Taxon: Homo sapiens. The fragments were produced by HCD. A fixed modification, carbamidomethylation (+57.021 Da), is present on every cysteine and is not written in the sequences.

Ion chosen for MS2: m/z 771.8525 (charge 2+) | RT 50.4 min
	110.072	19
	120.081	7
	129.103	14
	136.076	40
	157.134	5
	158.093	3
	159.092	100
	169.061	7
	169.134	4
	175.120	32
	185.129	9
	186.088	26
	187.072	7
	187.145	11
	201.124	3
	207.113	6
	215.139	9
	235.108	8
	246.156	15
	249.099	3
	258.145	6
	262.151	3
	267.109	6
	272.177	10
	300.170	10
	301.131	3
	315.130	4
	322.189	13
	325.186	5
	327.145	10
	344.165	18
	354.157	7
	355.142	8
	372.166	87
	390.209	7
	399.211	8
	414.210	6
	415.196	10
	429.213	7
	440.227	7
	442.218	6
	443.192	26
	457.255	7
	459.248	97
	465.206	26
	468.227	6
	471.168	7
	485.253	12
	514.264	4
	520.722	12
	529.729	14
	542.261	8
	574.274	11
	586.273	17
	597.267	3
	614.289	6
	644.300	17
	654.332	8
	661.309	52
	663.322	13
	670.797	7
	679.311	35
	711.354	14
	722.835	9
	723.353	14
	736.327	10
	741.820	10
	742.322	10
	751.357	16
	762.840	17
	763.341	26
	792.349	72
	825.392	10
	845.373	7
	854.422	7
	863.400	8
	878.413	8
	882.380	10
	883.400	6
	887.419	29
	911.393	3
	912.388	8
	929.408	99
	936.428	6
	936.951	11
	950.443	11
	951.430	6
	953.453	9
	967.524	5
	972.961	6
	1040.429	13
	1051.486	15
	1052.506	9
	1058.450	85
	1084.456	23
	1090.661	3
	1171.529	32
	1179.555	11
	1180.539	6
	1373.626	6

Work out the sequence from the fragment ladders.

With a charge of 2+, the precursor at m/z 771.8525 amounts to 1541.690 Da as a neutral molecule.

Here is the y series, read from the C-terminus and starting from water plus a proton (19.018):
y1 175.120: +156.102 = R
y2 322.189: +147.069 = F
y3 459.248: +137.059 = H
y4 574.274: +115.026 = D
y5 661.309: +87.035 = S
y6 792.349: +131.040 = M
y7 929.408: +137.059 = H
y8 1058.450: +129.042 = E
y9 1171.529: +113.079 = L/I
Delta (MH+ - last y): 371.17 = an open gap

Series: b; read from: N-terminus; start: a proton (1.007):
b2 186.088: +185.081 = tentatively A + N, or G + Q, order unknown
b3 372.166: +186.078 = W
b4 485.253: +113.087 = L/I
b5 614.289: +129.036 = E
b6 751.357: +137.068 = H
b? 1084.456: +333.099 = tentatively M(+15.99) + W, order unknown
Taking water and the last b ion from MH+ leaves 440.23 = an open gap

Partial sequence: {185.081}WLEHMSDHFR. Leu and Ile weigh the same, so both are written L.

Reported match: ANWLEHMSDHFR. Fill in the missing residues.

The gap of 185.081 is AN, calculated 185.080.
The whole peptide comes to 1541.683 Da, against 1541.690 measured.

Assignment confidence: 99%
Marked peaks:
110.072 imm. H
120.081 imm. F
158.093 a2
159.092 imm. W
169.061 b2-NH3
175.120 y1
186.088 b2
249.099 internal EH-H2O
267.109 internal EH
272.177 internal WL-CO
300.170 internal WL
301.131 internal NW
322.189 y2
354.157 b3-H2O
355.142 b3-NH3
372.166 b3
429.213 internal WLE
442.218 y3-NH3
457.255 a4
459.248 y3
465.206 y7 2+
468.227 b4-NH3
471.168 internal HMSD
485.253 b4
520.722 y8-H2O 2+
529.729 y8 2+
574.274 y4
586.273 y9 2+
597.267 b5-NH3
614.289 b5
661.309 y5
670.797 y10-NH3 2+
679.311 y10 2+
736.327 y11 2+
751.357 b6
762.840 p-H2O 2+
763.341 p-NH3 2+
792.349 y6
911.393 y7-H2O
912.388 y7-NH3
929.408 y7
951.430 b8-H2O
1040.429 y8-H2O
1058.450 y8
1084.456 b9
1171.529 y9